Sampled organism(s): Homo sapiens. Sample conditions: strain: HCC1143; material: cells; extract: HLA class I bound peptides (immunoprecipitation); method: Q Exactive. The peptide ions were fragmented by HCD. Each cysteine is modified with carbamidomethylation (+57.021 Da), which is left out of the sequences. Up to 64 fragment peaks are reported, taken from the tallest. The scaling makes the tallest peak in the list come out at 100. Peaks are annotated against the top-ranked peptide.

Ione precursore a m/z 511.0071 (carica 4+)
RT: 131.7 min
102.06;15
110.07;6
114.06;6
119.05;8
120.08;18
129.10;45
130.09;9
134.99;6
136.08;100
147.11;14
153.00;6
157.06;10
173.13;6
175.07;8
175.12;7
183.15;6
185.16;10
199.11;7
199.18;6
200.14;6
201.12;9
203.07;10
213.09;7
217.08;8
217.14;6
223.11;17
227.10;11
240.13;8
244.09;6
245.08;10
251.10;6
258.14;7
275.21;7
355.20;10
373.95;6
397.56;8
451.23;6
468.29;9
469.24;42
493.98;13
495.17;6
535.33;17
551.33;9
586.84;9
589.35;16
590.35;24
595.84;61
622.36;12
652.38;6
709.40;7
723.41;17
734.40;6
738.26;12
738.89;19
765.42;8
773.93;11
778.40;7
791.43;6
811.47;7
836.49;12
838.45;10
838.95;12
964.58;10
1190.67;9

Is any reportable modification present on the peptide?
None to report.

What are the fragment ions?
m/z 147.11: y1
m/z 551.33: y4
m/z 622.36: y5
m/z 723.41: y6
m/z 836.49: y7
m/z 964.58: y8
m/z 1190.67: y10
m/z 595.84: y10++
m/z 397.56: y10+++
m/z 652.38: y11++
m/z 709.40: y12++
m/z 773.93: y13++
m/z 838.45: y14++
m/z 251.10: b2
m/z 495.17: b4
m/z 738.26: b6
m/z 129.10: y1-H2O
m/z 130.09: y1-NH3
m/z 258.14: y2-H2O
m/z 586.84: y10-H2O++
m/z 765.42: y13-NH3++
m/z 223.11: a2
m/z 175.07: int. SD-CO
m/z 199.11: int. PE-CO
m/z 203.07: int. SD
m/z 217.08: int. DE-CO
m/z 227.10: int. PE
m/z 244.09: int. EN
m/z 245.08: int. DE
m/z 355.20: int. PEK
m/z 102.06: imm. E
m/z 120.08: imm. F
m/z 136.08: imm. Y
m/z 838.95: y14++ isotope

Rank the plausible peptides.
YSDEENLPEKLTAFKEK [almost certain, 99%]

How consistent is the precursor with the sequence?
The calculated m/z is 511.0086, so the error is -2.9 ppm.

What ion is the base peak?
That's imm. Y at m/z 136.08, in other words the immonium ion of tyrosine.

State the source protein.
Allograft inflammatory factor 1-like (AIF1L, Q9BQI0), residues 39 to 55.

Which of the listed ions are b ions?
b2, b4 and b6.